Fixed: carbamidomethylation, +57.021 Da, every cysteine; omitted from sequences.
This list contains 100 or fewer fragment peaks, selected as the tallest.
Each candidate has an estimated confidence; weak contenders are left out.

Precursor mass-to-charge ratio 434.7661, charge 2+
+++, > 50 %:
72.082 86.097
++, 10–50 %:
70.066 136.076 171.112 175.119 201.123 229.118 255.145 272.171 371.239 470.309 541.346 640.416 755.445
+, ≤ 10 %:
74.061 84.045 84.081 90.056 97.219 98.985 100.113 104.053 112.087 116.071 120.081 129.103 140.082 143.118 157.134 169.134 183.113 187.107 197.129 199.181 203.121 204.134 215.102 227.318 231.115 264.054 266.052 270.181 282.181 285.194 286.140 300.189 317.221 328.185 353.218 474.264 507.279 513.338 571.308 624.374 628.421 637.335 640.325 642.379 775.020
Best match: LDVAVVPR
Posterior probability: 99%
Modified residues: none | Elemental formula: C39H69N11O11 | Precursor error: -0.2 ppm | Backbone bonds with an ion: 7 of 7 | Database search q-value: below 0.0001 | Source protein: Aminopeptidase (MXAN_1197, Q1DD17) | Position in protein: 288-295 | Precursor neutral mass: 867.518 Da | Order not shown by the fragments: none
Assignments: L/I immonium (86.097); V immonium (72.082); y5 (541.346); y4 (470.309); b2 (229.118); y6 (640.416); a2 (201.123); y7 (755.445); y2-NH3 (255.145); y3 (371.239); P immonium (70.066); y2 (272.171); int. VA (171.112); y1 (175.119); int. VA-CO (143.118); b3 (328.185); int. DV-CO (187.107); int. VAV (270.181); int. DVA (286.140); R-NH3 immonium (112.087); int. DV (215.102); int. VP-CO (169.134); int. VP (197.129); a3 (300.189)

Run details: Material from Myxococcus xanthus DK 1622 was analysed. Experimental condition: strain: DK1622 derivative. Proteins were proteolysed with trypsin. The experiment used Q Exactive as its mass spectrometer.